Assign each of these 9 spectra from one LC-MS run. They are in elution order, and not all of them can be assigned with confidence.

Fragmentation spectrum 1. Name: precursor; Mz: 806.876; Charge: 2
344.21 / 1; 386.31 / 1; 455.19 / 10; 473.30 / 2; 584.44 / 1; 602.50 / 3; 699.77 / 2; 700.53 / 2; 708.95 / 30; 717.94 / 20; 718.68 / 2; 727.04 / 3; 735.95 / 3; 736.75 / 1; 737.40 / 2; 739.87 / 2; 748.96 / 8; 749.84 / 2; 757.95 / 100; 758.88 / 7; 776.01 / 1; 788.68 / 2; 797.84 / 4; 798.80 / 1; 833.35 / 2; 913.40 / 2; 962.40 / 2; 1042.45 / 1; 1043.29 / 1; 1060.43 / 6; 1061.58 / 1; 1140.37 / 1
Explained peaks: [(455.19, "b2-H3PO4"), (473.30, "y8-H2O++"), (602.50, "y5"), (757.95, "precursor-H3PO4++"), (797.84, "precursor-H2O++"), (913.40, "b6-H3PO4"), (962.40, "y9-H3PO4"), (1060.43, "y9"), (1061.58, "y9 M+1")]
Best candidate: [+229.1629]-RS[+79.9663]PPPS[+79.9663]PTTQR (prob. 0.50) / [+229.1629]-RSPPPS[+79.9663]PT[+79.9663]TQR (prob. 0.15) / [+229.1629]-RSPPPS[+79.9663]PTT[+79.9663]QR (prob. 0.15) / [+229.1629]-RS[+79.9663]PPPSPT[+79.9663]TQR (prob. 0.05)
The site of the modification is ambiguous.

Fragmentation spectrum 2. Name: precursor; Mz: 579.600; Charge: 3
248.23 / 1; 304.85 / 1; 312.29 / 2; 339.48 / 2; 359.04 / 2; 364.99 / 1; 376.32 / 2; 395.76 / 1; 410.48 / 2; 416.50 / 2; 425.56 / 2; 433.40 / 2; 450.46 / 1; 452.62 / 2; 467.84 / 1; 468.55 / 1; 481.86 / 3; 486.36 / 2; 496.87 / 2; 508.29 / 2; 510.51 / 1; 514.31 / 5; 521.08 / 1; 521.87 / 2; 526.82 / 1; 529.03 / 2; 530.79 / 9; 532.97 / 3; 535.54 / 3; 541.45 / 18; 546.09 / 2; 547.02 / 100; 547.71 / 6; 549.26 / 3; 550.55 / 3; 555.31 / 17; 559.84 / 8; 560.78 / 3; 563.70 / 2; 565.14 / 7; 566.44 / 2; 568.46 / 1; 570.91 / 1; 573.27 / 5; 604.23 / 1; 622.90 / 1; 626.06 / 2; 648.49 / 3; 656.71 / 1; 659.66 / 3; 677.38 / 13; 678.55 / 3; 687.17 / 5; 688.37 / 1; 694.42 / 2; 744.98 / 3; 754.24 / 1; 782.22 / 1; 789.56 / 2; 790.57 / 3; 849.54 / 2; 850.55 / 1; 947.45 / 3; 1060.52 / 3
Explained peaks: [(312.29, "y2"), (481.86, "b7-H3PO4++"), (514.31, "y4"), (530.79, "b7++"), (546.09, "y9++"), (547.02, "precursor-H3PO4+++"), (549.26, "b3-H3PO4"), (648.49, "b4-H3PO4"), (677.38, "y5"), (678.55, "y5 M+1"), (790.57, "y6"), (947.45, "b6"), (1060.52, "b7")]
Best candidate: [+229.1629]-YS[+79.9663]SVSNIYSDHR (prob. 0.45) / [+229.1629]-YSS[+79.9663]VSNIYSDHR (prob. 0.40) / [+229.1629]-YSSVS[+79.9663]NIYSDHR (prob. 0.10)
The site of the modification is ambiguous.

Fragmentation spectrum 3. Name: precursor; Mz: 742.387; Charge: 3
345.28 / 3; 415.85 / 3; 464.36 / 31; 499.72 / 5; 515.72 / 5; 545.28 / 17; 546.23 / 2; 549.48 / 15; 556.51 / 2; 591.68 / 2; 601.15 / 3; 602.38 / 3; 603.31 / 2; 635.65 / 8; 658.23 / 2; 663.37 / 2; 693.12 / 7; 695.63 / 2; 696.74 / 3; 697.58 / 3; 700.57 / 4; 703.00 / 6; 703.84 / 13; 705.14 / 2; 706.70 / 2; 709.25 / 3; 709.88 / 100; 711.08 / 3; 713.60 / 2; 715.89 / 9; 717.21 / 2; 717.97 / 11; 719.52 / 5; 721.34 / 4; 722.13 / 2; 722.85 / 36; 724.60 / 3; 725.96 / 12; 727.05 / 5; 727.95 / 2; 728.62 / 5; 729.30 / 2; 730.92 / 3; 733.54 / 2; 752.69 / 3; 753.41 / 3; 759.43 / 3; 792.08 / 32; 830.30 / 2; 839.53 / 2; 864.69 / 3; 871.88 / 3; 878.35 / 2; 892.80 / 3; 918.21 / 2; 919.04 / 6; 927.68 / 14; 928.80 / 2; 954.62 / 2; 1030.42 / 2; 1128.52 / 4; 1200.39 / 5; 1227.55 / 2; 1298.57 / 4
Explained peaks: [(345.28, "b1"), (464.36, "y4++"), (515.72, "b8-H3PO4++"), (545.28, "b3-H3PO4"), (546.23, "b3-H3PO4 M+1"), (549.48, "y6++"), (635.65, "y8++"), (709.88, "precursor-H3PO4+++"), (729.30, "b5-H3PO4"), (733.54, "y2"), (792.08, "y11++"), (927.68, "y4"), (928.80, "y4 M+1"), (1030.42, "b8-H3PO4"), (1128.52, "b8"), (1227.55, "b9"), (1298.57, "b10")]
Best candidate: [+229.1629]-DMS[+79.9663]PSEGDVAPPK[+229.1629]K[+229.1629] (prob. 0.98)
PTMs: a TMT 6/10/11-plex tag on the N-terminus, phosphorylation on S3, a TMT 6/10/11-plex tag on K13 and a TMT 6/10/11-plex tag on K14

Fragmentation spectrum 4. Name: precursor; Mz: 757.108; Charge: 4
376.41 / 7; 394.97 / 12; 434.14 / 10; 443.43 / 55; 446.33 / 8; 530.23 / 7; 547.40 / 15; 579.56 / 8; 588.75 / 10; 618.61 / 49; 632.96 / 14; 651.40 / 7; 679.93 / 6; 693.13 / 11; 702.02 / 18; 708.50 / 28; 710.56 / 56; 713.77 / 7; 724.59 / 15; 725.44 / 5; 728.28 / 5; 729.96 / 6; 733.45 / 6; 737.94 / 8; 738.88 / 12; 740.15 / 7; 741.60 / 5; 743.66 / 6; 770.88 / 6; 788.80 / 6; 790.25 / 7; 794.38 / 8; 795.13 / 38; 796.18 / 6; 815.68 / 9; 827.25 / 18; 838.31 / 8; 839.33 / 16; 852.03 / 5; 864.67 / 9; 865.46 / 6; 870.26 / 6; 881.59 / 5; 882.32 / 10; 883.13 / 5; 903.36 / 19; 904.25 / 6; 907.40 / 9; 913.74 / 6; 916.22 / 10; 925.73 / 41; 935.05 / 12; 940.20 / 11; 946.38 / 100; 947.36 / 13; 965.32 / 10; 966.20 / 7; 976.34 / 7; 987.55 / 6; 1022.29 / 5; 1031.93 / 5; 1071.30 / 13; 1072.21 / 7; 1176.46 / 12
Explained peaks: [(376.41, "y1"), (394.97, "y5++"), (434.14, "b3"), (443.43, "y6++"), (547.40, "b4"), (618.61, "y9++"), (702.02, "y10++"), (710.56, "b13-H2O++ or y11-H3PO4++"), (790.25, "b6"), (795.13, "y12++"), (827.25, "y21+++"), (838.31, "y13++"), (882.32, "y14++"), (903.36, "y23+++"), (925.73, "y15++"), (946.38, "y24+++ or b8-H2O"), (1071.30, "b19++"), (1176.46, "b10")]
Best candidate: [+42.0106]-M[+15.9949]EDIDQSSLVSSSADS[+79.9663]PPRPPPAFK[+229.1629] (prob. 0.98)
PTMs: acetylation on the N-terminus, oxidation on M1, phosphorylation on S16 and a TMT 6/10/11-plex tag on K25

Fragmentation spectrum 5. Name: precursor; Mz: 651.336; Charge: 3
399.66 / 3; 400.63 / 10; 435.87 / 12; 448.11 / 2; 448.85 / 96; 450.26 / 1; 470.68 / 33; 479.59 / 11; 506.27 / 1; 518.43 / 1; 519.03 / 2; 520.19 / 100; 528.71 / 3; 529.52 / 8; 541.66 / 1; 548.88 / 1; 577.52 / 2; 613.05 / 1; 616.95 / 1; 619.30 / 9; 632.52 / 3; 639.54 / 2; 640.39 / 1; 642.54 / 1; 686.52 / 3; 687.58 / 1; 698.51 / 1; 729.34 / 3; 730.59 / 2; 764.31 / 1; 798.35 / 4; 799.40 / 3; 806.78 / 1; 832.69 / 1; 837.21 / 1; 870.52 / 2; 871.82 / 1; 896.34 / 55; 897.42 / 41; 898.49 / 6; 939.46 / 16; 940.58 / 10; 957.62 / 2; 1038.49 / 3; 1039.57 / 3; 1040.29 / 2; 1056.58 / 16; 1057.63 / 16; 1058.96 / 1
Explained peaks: [(399.66, "y8-H3PO4++"), (400.63, "y7++ or b5++"), (435.87, "b6++"), (448.11, "y4"), (448.85, "y8++"), (479.59, "b7++"), (520.19, "b8-H2O++"), (632.52, "y6"), (686.52, "b4"), (687.58, "b4 M+1"), (798.35, "y8-H3PO4"), (870.52, "b6"), (896.34, "y8"), (939.46, "b7-H2O"), (940.58, "b7-H2O M+1"), (1038.49, "b8-H2O"), (1056.58, "b8")]
Best candidate: [+229.1629]-DLDLLASVPS[+79.9663]PSSVSR (prob. 0.90) / [+229.1629]-DLDLLASVPSPS[+79.9663]SVSR (prob. 0.05)
The site of the modification is ambiguous.
PTMs: a TMT 6/10/11-plex tag on the N-terminus and phosphorylation on S10

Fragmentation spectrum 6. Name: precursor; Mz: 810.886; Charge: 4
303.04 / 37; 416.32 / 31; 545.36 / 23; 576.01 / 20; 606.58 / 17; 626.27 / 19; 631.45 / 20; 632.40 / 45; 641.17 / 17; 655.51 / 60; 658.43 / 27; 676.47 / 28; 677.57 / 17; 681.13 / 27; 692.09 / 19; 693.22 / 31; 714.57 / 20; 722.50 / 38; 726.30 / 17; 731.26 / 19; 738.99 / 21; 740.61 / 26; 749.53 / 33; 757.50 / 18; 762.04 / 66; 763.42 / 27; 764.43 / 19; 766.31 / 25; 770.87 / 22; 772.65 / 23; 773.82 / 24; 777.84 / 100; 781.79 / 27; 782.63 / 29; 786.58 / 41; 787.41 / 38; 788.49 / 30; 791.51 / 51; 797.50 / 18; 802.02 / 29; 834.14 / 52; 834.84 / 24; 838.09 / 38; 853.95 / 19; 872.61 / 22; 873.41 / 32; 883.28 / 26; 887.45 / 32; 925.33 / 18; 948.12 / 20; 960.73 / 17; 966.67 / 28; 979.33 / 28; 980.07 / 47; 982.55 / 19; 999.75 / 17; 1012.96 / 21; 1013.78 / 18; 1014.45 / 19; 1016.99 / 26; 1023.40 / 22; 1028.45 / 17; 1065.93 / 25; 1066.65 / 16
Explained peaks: [(303.04, "y3"), (416.32, "y4"), (545.36, "y5"), (632.40, "y6"), (738.99, "y14++"), (763.42, "y7"), (786.58, "precursor-H3PO4++++"), (834.14, "b16-H3PO4++"), (872.61, "y17++"), (887.45, "b7"), (966.67, "y19++"), (979.33, "y9"), (982.55, "b19-H3PO4++"), (1016.99, "y20++"), (1066.65, "y10")]
Best candidate: [+229.1629]-AEAESGLGS[+79.9663]PTSTPVAPEALSSEMSELGAR (prob. 0.60) / [+229.1629]-AEAESGLGSPTST[+79.9663]PVAPEALSSEMSELGAR (prob. 0.10) / [+229.1629]-AEAESGLGSPTS[+79.9663]TPVAPEALSSEMSELGAR (prob. 0.05) / [+229.1629]-AEAESGLGSPT[+79.9663]STPVAPEALSSEMSELGAR (prob. 0.05)
The site of the modification is ambiguous.

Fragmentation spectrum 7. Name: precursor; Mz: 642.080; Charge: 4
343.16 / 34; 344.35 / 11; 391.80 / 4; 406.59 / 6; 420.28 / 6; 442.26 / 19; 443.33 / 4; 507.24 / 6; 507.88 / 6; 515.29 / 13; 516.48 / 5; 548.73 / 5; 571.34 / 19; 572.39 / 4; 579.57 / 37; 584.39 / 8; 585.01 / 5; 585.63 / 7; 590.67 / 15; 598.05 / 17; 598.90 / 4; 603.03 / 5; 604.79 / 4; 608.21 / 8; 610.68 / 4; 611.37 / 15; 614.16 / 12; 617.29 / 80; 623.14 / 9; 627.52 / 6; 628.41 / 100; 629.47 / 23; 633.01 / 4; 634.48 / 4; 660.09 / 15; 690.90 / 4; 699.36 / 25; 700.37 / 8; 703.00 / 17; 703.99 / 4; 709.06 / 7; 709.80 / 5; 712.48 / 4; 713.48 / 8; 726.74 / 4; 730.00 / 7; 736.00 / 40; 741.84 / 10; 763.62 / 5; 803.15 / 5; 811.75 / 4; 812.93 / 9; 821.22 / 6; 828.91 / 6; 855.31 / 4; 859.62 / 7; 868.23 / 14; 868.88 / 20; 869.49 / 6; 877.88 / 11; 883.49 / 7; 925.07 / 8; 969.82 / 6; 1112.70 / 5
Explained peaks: [(343.16, "y3"), (442.26, "y4"), (443.33, "y4 M+1"), (515.29, "b3"), (516.48, "b3 M+1"), (571.34, "y5"), (572.39, "y5 M+1"), (584.39, "y11++ or a4"), (611.37, "y6-NH3"), (617.29, "precursor-H3PO4++++"), (628.41, "y6"), (629.47, "y6 M+1"), (699.36, "y7"), (700.37, "y7 M+1"), (713.48, "b5"), (868.88, "b15-H2O++ or b15-NH3++"), (877.88, "y18-H3PO4++ or b15++")]
Best candidate: [+229.1629]-TALPTS[+79.9663]GSSTGELELLAGEVPAR (prob. 0.60) / [+229.1629]-TALPTSGSS[+79.9663]TGELELLAGEVPAR (prob. 0.10) / [+229.1629]-TALPT[+79.9663]SGSSTGELELLAGEVPAR (prob. 0.10) / [+229.1629]-TALPTSGS[+79.9663]STGELELLAGEVPAR (prob. 0.10)
The site of the modification is ambiguous.

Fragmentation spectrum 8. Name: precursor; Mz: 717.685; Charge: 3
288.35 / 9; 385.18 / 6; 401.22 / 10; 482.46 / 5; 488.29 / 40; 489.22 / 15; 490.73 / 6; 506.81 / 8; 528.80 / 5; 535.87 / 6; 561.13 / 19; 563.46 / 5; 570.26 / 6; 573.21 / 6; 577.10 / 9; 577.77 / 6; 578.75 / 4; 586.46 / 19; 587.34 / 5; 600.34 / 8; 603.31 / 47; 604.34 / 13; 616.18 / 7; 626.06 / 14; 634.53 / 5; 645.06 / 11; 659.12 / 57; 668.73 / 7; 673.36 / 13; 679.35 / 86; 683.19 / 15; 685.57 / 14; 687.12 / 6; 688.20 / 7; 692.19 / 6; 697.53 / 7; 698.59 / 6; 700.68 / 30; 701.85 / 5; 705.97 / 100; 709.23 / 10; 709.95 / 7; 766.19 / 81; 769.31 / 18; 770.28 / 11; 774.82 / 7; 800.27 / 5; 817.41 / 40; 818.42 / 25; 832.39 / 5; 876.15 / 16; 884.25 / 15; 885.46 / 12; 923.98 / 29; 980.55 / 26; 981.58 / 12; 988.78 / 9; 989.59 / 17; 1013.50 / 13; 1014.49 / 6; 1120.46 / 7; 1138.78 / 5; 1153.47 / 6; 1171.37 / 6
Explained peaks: [(401.22, "y3"), (488.29, "y4"), (489.22, "y4 M+1"), (490.73, "y8++"), (535.87, "b8++"), (586.46, "b9++"), (600.34, "b4-H3PO4"), (603.31, "y5"), (604.34, "y5 M+1"), (634.53, "y11++"), (709.23, "b11-H2O++"), (769.31, "b5"), (770.28, "b5 M+1"), (817.41, "y7"), (818.42, "y7 M+1"), (832.39, "b13++"), (876.15, "b14++"), (884.25, "b6"), (980.55, "y8"), (981.58, "y8 M+1"), (988.78, "b16++"), (1013.50, "b7"), (1014.49, "b7 M+1"), (1153.47, "b9-H2O"), (1171.37, "b9")]
Best candidate: [+229.1629]-TSS[+79.9663]IADEGTYTLDSILR (prob. 0.55) / [+229.1629]-TS[+79.9663]SIADEGTYTLDSILR (prob. 0.40) / [+229.1629]-T[+79.9663]SSIADEGTYTLDSILR (prob. 0.05)
The site of the modification is ambiguous.

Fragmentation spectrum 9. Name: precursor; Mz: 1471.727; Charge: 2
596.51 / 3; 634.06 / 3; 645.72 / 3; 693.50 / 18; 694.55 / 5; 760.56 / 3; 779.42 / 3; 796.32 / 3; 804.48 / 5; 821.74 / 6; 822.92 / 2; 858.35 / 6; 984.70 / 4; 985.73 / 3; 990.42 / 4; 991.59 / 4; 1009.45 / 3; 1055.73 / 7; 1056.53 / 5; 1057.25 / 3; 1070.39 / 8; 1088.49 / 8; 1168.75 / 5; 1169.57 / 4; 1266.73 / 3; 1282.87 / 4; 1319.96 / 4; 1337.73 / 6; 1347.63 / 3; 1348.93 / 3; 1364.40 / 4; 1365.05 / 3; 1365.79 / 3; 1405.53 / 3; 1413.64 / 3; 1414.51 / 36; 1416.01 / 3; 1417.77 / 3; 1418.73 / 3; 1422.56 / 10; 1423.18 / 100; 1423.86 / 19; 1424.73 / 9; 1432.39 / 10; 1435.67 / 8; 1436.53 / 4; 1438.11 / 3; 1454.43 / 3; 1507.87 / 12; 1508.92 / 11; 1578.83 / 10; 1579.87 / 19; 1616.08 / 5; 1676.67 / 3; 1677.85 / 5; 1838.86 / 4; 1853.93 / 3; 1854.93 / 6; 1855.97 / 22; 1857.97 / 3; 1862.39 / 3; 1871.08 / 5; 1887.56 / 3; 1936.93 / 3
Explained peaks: [(596.51, "y3"), (693.50, "y4"), (694.55, "y4 M+1"), (804.48, "y5-NH3"), (858.35, "b5-H2O"), (984.70, "y6"), (990.42, "b7-H3PO4"), (1055.73, "y7"), (1056.53, "y7 M+1"), (1070.39, "b7-H2O"), (1088.49, "b7"), (1168.75, "y8"), (1169.57, "y8 M+1"), (1266.73, "b9-H3PO4"), (1337.73, "b10-H3PO4"), (1347.63, "b9-NH3"), (1417.77, "b10-H2O"), (1418.73, "b10-H2O M+1"), (1423.18, "precursor-H3PO4++"), (1435.67, "b10"), (1436.53, "b10 M+1"), (1507.87, "y11"), (1508.92, "y11 M+1"), (1578.83, "y12")]
Best candidate: [+229.1629]-TFC[+57.0215]GT[+79.9663]PDYIAPEIIAYQPYGK[+229.1629] (prob. 0.80) / [+229.1629]-T[+79.9663]FC[+57.0215]GTPDYIAPEIIAYQPYGK[+229.1629] (prob. 0.15)
The site of the modification is ambiguous.

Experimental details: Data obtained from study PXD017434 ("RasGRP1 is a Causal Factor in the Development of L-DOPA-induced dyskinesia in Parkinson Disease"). Organism: Mus musculus. Striatum lysed in RIPA, acetone precipitated, reduced/alkylated, trypsin digested, TMT labelled and pooled; phosphopeptides enriched with Fe-NTA; nanoLC on PepMap C18 (240 min gradient), Orbitrap Fusion SPS-MS3. Sample conditions: material: striatum; treatment: L-DOPA; extract: phosphopeptide enrichment (Fe-NTA). Protease used: trypsin. Spectra were acquired by CID fragmentation; the instrument was Orbitrap Fusion. The fragment scans are low resolution (about ±0.5 m/z).